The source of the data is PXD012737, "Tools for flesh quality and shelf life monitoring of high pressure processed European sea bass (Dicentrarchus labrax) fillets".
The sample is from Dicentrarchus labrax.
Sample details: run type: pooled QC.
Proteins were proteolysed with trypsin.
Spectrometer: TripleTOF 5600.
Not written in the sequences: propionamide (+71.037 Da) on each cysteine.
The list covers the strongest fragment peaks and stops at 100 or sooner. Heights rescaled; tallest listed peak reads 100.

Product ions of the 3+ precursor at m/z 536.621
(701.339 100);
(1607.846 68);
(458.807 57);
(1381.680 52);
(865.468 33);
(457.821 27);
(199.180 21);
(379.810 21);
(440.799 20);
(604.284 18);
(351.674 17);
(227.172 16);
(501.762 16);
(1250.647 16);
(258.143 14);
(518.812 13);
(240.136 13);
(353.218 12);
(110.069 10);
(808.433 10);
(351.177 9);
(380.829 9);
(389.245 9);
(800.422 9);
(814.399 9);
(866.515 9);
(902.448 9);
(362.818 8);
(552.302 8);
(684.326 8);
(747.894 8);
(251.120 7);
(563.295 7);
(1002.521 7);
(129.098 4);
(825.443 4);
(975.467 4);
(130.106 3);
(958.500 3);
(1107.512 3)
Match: ILMFTHGPNHAITR - 99%
Mods: none; Molecular formula: C72H114N22O18S; Calculated monoisotopic mass: 1606.8402 Da; Share of listed intensity explained: 40%; Bonds covered: 7 of 13; From protein: [histone H3]-lysine(4) N-trimethyltransferase (smyd1a, A0A8C4F9Y9); Location: 424-437; Taxon: Dicentrarchus labrax; Measured neutral mass: 1606.841 Da; Residues the ladder does not order: F4-T5, P8-A11, I12-R14
Peak identities: 110.069 imm H; 199.180 a2; 227.172 b2; 389.245 y3; 501.762 y9++; 747.894 y13++; 800.422 b7; 808.433 y7; 865.468 y8; 1002.521 y9; 1250.647 y11; 1381.680 y12; 1607.846 p